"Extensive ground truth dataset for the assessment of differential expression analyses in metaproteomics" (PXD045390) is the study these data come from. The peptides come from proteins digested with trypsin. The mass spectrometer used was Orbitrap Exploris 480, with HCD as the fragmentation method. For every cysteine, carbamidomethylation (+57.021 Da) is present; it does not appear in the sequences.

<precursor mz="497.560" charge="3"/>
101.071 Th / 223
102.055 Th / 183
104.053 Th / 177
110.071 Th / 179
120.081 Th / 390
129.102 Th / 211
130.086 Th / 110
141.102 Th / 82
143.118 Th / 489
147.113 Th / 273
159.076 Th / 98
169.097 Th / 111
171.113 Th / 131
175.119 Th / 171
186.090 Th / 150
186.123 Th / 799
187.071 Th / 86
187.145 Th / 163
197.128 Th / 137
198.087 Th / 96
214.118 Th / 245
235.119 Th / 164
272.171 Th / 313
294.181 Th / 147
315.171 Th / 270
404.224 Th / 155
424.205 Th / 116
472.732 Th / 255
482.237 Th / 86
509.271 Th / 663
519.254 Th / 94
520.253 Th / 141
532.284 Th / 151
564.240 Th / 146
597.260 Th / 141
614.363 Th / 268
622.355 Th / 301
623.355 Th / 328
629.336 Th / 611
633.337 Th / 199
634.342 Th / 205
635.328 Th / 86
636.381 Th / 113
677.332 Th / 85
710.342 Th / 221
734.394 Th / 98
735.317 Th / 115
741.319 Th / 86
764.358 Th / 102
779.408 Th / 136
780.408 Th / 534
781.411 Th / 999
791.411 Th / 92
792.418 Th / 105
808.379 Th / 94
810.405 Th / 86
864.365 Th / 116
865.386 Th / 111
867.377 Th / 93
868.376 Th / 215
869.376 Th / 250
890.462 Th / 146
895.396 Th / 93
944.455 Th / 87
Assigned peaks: [(175.119, "y1 +R"), (482.237, "y4 +GSY"), (597.260, "y5 +D"), (710.342, "y6 +L"), (424.205, "y7^2 +H"), (944.455, "y8 +P"), (472.732, "y8^2"), (171.113, "b2 +GL"), (143.118, "a2"), (104.053, "imm(M)"), (110.071, "imm(H)")]
Leading candidate: GLM[+15.9949]NDPHLDGSYR
Estimated confidence: confident
PTMs: oxidation on M3
Formula: C62H95N19O22S
Theoretical neutral mass: 1489.6620 Da
Share of listed intensity explained: 15%
Measured neutral mass: 1489.658 Da